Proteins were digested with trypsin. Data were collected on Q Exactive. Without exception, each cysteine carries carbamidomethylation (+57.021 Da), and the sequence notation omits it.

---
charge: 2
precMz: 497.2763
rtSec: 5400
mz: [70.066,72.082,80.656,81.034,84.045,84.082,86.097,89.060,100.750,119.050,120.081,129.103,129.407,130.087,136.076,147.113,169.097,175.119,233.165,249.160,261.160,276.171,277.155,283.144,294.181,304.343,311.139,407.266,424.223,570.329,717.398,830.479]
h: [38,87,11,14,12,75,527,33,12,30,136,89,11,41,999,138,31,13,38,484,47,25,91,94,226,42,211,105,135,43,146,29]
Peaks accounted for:
| m/z | ion |
|---|---|
| 84.082 | Imm-K-17 |
| 86.097 | Imm-L/I |
| 120.081 | Imm-F |
| 129.103 | y1-18 |
| 130.087 | y1-17 |
| 136.076 | Imm-Y |
| 147.113 | y1 |
| 233.165 | internal IF-28 |
| 249.160 | a2 |
| 261.160 | internal IF |
| 276.171 | y2-18 |
| 277.155 | b2 |
| 283.144 | internal FY-28 |
| 294.181 | y2 |
| 311.139 | internal FY |
| 407.266 | y3 |
| 424.223 | b3 |
| 570.329 | y4 |
| 717.398 | y5 |
| 830.479 | y6 |
First choice: YIFYLFK (0.99)
Mods: none
Monoisotopic mass: 992.5371 Da
Error: +0.9 ppm
Share of listed intensity explained: 92%
Backbone bonds with an ion: 6 of 6
Stretches of unproven order: none